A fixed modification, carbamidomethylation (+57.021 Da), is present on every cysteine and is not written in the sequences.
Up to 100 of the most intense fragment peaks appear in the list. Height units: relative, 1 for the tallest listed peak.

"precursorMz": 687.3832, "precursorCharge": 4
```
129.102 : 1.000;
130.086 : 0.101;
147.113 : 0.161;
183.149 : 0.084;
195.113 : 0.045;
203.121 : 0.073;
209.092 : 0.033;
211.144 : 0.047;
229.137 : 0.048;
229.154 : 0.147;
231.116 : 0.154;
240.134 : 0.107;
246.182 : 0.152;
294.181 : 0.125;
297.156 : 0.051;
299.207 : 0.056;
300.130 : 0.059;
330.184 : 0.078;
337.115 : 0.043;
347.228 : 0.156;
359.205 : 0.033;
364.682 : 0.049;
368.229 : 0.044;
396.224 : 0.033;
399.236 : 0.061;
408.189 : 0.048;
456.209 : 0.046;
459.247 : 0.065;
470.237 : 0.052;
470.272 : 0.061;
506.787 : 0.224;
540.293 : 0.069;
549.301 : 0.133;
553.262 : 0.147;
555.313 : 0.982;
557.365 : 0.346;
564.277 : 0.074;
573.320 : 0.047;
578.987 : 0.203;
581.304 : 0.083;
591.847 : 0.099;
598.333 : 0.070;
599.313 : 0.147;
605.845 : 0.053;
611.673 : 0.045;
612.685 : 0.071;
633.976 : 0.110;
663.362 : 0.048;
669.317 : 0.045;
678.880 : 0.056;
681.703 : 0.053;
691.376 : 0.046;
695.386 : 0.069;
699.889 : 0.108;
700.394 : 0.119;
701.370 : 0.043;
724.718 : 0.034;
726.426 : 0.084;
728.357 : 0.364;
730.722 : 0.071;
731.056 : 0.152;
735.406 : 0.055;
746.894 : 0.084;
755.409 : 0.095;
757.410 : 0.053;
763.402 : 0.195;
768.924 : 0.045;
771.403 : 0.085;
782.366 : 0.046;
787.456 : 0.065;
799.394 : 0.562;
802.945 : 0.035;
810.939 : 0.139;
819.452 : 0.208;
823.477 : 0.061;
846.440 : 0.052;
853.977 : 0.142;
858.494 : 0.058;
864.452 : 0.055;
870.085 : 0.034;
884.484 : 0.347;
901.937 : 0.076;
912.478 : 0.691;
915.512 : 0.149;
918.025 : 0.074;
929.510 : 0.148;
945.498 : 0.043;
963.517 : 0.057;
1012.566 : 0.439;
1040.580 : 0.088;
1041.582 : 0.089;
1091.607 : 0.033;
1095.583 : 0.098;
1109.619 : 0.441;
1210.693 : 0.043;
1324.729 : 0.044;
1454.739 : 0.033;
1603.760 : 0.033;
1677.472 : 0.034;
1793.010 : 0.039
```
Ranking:
- RIEAEEAIKGLNGQKPPGATEPITVK (0.99)
Formula: C120H204N34O39 | Theoretical neutral mass: 2745.5025 Da | Mass error: +0.4 ppm | Observed mass: 2745.504 Da | Order not shown by the fragments: R1-E3, T20-E21, P22-I23
Marked peaks:
ion	m/z
y1	147.113
y2	246.182
y3	347.228
y5	557.365
y7	787.456
y8	858.494
y9	915.512
y10	1012.566
y10++	506.787
y11	1109.619
y11++	555.313
y15++	768.924
y17++	853.977
y18++	918.025
b3	399.236
b4	470.272
b5	599.313
b6	728.357
b6++	364.682
b7	799.394
b8	912.478
b9	1040.580
b10++	549.301
b11++	605.845
b12	1324.729
b13++	691.376
b14++	755.409
b15++	819.452
b16+++	578.987
b21++	1095.583
b21+++	730.722
y1-H2O	129.102
y1-NH3	130.086
y2-NH3	229.154
y11-H2O	1091.607
b5-H2O	581.304
b7-NH3	782.366
b10-H2O++	540.293
b14-NH3++	746.894
b15-NH3++	810.939
a7	771.403
a8	884.484
internal PI-CO	183.149
internal PP	195.113
internal PI	211.144
internal IKG	299.207
internal NGQ	300.130
internal PGATE	456.209
internal PPGATE	553.262
b21+++ M+1	731.056
b9 M+1	1041.582

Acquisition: Derived from Homo sapiens. Sample details: clinical group: histologically normal; time: fetal; material: ovary; extract: basic reversed-phase peptide fractionation; method: basic reversed-phase fractionation, LTQ Orbitrap Elite; fraction: 09. Enzyme: trypsin. Method used for fragmentation: HCD.